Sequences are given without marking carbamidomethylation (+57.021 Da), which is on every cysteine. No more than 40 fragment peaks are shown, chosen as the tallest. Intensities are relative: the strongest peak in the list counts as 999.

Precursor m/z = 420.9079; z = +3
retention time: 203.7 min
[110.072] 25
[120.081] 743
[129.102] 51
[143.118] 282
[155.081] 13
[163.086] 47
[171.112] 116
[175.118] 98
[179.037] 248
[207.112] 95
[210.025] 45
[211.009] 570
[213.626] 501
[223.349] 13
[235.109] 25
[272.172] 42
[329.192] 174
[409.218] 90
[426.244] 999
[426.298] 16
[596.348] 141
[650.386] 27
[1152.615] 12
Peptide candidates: {"AVSFFLGLPGPR": 0.99}
Modified residues: none
Matched intensity: 76%
Bonds covered: 6 of 11
Protein match: Cell division protein ZipA (zipA, Q88F24)
Observed mass: 1259.702 Da
Stretches of unproven order: A1-V2, S3-L6, G7-L8
Fragment ions: [(426.244, "y4"), (120.081, "F immonium"), (213.626, "y4^2+"), (143.118, "a2"), (329.192, "y3"), (596.348, "y6"), (171.112, "b2"), (175.118, "y1"), (207.112, "int. SF-28"), (409.218, "y4-17"), (272.172, "y2"), (235.109, "int. SF"), (155.081, "int. PG")]

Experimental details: The sample was prepared from Pseudomonas putida KT2440. Sample conditions: strain: PaW85 (KT2440 isogenic); material: whole cells; genotype: wild type; medium: M9 glucose + casamino acids; time: mid-log phase. Proteins were digested with trypsin. Data acquired on LTQ Orbitrap XL.